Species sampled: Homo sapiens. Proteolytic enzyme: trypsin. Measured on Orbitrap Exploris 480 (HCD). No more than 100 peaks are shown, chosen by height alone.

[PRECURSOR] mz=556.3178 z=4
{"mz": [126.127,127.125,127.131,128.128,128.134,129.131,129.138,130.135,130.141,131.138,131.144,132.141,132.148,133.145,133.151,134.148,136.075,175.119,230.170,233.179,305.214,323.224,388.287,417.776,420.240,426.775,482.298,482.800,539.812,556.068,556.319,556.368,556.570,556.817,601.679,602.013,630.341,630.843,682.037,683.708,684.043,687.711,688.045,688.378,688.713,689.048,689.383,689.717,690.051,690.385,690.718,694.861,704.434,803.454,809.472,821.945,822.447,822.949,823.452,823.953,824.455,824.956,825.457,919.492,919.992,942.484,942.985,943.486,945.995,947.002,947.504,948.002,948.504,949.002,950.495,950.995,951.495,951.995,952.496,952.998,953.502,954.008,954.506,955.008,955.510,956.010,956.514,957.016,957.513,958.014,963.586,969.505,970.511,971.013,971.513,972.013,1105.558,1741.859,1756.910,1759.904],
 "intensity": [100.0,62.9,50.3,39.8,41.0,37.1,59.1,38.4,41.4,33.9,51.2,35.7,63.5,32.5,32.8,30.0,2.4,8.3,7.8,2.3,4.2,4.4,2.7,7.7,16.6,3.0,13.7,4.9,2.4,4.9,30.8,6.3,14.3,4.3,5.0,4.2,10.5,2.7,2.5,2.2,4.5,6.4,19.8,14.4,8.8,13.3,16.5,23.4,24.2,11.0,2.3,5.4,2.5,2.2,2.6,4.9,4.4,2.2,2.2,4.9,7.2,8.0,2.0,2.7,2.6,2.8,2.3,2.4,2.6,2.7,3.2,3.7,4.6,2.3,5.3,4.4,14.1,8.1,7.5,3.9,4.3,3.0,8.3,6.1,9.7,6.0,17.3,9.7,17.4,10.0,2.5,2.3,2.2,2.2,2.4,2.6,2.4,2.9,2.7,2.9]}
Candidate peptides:
- [+304.2071]-N[+0.9840]K[+304.2071]YEDEINK[+304.2071]R, probability 99%
Modified residues: a TMTpro tag on the N-terminus, deamidation on N1, a TMTpro tag on K2 and a TMTpro tag on K9
Mass error: -4.6 ppm
Explained intensity: 69%
Backbone bonds with an ion: 6 of 9
Order taken from the database: Y3-E4, I7-K9
Peak labels:
* 126.13 = tag reporter
* 127.13 = tag reporter
* 127.13 = tag reporter
* 128.13 = tag reporter
* 128.13 = tag reporter
* 129.13 = tag reporter
* 129.14 = tag reporter
* 130.14 = tag reporter
* 130.14 = tag reporter
* 131.14 = tag reporter
* 131.14 = tag reporter
* 132.14 = tag reporter
* 132.15 = tag reporter
* 133.15 = tag reporter
* 133.15 = tag reporter
* 134.15 = tag reporter
* 136.08 = immonium Y
* 175.12 = y1
* 305.21 = tag ion
* 417.78 = y4 2+
* 420.24 = b1
* 426.78 = b2 2+
* 482.30 = y5 2+
* 482.80 = y5 2+ isotope
* 539.81 = y6 2+
* 556.32 = precursor 4+
* 556.57 = precursor 4+ isotope
* 556.82 = precursor 4+ 2nd isotope
* 601.68 = y9 3+
* 602.01 = y9 3+ isotope
* 630.34 = b5 2+
* 630.84 = b5 2+ isotope
* 694.86 = b6 2+
* 704.43 = y3-NH3
* 963.59 = y5